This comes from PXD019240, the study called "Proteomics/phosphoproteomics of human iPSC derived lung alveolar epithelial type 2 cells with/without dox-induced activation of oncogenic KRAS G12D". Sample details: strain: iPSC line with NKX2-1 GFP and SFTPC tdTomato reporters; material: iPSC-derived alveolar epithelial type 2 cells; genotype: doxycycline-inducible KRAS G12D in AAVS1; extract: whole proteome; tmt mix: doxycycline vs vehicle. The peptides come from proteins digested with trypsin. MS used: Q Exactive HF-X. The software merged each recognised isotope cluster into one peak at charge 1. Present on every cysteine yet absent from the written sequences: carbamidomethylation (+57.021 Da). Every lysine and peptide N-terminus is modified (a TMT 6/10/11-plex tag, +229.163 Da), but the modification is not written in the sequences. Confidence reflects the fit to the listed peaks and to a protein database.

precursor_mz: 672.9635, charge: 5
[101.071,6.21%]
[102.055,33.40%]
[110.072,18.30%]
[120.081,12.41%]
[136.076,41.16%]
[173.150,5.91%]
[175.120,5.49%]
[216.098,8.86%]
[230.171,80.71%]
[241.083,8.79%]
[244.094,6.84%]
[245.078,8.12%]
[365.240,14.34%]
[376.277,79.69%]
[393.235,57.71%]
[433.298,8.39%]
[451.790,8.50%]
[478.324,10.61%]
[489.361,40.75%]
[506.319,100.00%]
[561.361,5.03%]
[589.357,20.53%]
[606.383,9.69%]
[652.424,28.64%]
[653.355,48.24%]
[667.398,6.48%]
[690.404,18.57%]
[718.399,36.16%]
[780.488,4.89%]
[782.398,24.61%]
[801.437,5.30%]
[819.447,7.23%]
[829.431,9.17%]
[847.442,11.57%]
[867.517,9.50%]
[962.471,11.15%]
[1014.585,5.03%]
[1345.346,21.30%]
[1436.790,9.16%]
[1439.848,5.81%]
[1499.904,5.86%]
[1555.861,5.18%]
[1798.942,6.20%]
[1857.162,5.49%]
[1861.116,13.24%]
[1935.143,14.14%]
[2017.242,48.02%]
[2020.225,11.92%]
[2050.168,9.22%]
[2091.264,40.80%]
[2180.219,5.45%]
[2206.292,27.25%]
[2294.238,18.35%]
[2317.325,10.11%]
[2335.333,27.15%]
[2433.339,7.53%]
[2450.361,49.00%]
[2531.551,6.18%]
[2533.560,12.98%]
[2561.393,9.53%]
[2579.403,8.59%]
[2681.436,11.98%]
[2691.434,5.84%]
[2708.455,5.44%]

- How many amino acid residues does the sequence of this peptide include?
  Length: 19 residues.

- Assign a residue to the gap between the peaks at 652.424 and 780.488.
  Subtraction gives 128.064, which matches the residue mass of glutamine (Q) (128.059).

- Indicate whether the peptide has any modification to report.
  Yep: oxidation on M3.

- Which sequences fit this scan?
  - YLM(ox)EEDEDAYKKQFSQYIK, 99%

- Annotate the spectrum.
  101.071  immonium Q
102.055  immonium E
120.081  immonium F
136.076  immonium Y
216.098  int SQ
230.171  intact tag
245.078  int ED
365.240  a1
376.277  y1
393.235  b1
478.324  a2
489.361  y2
506.319  b2
589.357  b3-CH4SO
652.424  y3
653.355  b3
718.399  b4-CH4SO
780.488  y4
782.398  b4
847.442  b5-CH4SO
867.517  y5
962.471  b6-CH4SO
1014.585  y6
1499.904  y8
1857.162  y9
2020.225  y10
2091.264  y11
2206.292  y12
2317.325  y13-H2O
2335.333  y13
2433.339  y14-NH3
2450.361  y14
2561.393  y15-H2O
2579.403  y15
2691.434  y16-NH3
2708.455  y16

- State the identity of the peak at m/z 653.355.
  m/z 653.355 is assigned as b3, that is, the first 3 residues (YLM), charge 1+.

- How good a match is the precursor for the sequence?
  Compared with the calculated m/z (672.9627), the error amounts to +1.2 ppm.